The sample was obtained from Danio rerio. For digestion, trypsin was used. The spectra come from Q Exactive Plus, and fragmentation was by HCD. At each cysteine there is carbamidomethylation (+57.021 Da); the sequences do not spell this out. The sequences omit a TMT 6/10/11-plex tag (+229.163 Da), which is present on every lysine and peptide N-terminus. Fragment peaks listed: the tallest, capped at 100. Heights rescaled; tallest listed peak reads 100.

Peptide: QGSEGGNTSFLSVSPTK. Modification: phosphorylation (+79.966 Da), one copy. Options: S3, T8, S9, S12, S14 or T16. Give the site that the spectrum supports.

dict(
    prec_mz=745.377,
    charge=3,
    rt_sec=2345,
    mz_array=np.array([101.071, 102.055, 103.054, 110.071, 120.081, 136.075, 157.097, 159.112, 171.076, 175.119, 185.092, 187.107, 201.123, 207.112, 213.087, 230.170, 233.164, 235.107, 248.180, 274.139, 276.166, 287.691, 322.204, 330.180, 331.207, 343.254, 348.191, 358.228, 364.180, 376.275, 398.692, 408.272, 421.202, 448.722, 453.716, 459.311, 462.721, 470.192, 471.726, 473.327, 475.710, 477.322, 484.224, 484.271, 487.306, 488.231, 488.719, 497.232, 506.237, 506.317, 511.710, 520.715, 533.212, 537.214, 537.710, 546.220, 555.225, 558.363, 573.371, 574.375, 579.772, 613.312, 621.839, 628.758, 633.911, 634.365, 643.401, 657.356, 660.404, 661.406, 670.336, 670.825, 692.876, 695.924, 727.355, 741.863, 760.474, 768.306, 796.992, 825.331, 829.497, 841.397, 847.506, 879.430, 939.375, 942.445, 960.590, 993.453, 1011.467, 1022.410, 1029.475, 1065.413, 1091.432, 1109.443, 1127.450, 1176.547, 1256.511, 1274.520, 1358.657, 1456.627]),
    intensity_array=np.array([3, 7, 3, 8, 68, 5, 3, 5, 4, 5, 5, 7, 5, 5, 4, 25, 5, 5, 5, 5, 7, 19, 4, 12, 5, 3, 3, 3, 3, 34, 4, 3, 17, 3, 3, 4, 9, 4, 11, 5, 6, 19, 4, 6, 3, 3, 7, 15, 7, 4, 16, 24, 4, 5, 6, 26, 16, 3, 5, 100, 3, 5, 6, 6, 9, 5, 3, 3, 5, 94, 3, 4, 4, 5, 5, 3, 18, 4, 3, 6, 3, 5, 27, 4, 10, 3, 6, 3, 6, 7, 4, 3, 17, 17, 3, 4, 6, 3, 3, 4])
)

What is seen for b5 at 768.306, b6 at 825.331 and b7 at 939.375 fits S3 and does not fit T8. The ions b5 at 768.306, b6 at 825.331 and b7 at 939.375 fit S3 and not S9. The modification must be on S3, not on S12, to fit b6 at 825.331, y6 at 847.506 and b7 at 939.375. Modification site S3, peptide QGS(ph)EGGNTSFLSVSPTK.

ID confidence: near certain, 99%
Ions assigned: 574.375 is y3 | 661.406 is y4 | 120.081 is imm(F) | 376.275 is y1 | 847.506 is y6 | 230.170 is tag ion | 287.691 is y3^2 | 477.322 is y2 | 760.474 is y5 | 1109.443 is b9-H2O | 330.180 is SFL-H2O internal | 939.375 is b7 | 187.107 is SV internal | 1022.410 is b8-H2O | 102.055 is imm(E) | 1256.511 is b10-H2O | 825.331 is b6 | 484.271 is b3-H3PO4 | 960.590 is y7 | 207.112 is SF-CO internal | 185.092 is SP internal | 235.107 is SF internal | 159.112 is SV-CO internal | 274.139 is SVS internal | 841.397 is b7-H3PO4 | 201.123 is LS internal | 331.207 is y4^2 | 613.312 is b4-H3PO4 | 727.355 is b6-H3PO4 | 1456.627 is b12-H2O | 1029.475 is b9-H3PO4 | 1176.547 is b10-H3PO4 | 322.204 is y4-H2O^2 | 459.311 is y2-H2O | 768.306 is b5 | 348.191 is SFL internal | 157.097 is SP-CO internal | 1127.450 is b9 | 1274.520 is b10 | 101.071 is imm(Q) | 358.228 is b1 | 670.336 is b5-H3PO4 | 643.401 is y4-H2O | 829.497 is y6-H2O | 942.445 is b8-H3PO4